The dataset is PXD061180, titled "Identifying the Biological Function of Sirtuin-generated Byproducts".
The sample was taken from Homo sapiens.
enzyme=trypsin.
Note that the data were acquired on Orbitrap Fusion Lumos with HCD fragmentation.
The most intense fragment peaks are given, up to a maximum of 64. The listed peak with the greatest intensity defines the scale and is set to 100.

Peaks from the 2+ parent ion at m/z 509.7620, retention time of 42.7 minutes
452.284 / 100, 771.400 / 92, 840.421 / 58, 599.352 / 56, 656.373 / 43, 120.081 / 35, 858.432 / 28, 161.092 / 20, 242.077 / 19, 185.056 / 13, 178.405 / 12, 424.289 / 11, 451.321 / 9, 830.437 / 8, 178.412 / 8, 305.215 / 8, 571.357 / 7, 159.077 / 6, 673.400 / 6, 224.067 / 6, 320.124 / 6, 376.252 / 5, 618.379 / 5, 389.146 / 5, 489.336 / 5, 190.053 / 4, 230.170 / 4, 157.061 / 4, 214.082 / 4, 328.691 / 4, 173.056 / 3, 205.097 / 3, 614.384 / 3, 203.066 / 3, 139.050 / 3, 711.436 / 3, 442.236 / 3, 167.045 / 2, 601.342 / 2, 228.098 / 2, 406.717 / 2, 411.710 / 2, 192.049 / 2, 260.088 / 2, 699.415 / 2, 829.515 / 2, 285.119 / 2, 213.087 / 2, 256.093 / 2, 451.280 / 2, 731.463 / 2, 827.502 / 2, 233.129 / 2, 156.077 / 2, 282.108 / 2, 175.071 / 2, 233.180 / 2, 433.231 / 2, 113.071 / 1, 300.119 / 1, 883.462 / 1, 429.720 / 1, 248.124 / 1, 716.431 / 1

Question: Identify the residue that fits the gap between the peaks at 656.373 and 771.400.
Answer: The gap comes to 115.027. The residue that fits is aspartate (D), residue mass 115.027.

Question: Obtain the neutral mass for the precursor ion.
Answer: (m/z − 1.00728) × 2 = 1017.509 Da.

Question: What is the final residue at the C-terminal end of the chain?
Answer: Alanine (A)

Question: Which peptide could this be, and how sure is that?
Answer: [+304.2071]-FFGDSAA
Probability: 90%
Also possible: -

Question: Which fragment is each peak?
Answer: {"452.284": "b1", "771.400": "b4", "840.421": "b5-H2O", "599.352": "b2", "656.373": "b3", "120.081": "immonium F", "858.432": "b5", "161.092": "y2", "242.077": "internal GDS-H2O", "185.056": "internal DS-H2O", "424.289": "a1", "830.437": "a5", "305.215": "cleaved tag", "571.357": "a2", "159.077": "internal SA", "320.124": "internal FGD", "173.056": "internal GD", "205.097": "internal FG", "203.066": "internal DS", "260.088": "internal GDS", "175.071": "internal DS-CO", "248.124": "y3"}

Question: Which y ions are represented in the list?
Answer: y2 and y3.

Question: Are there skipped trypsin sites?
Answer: No.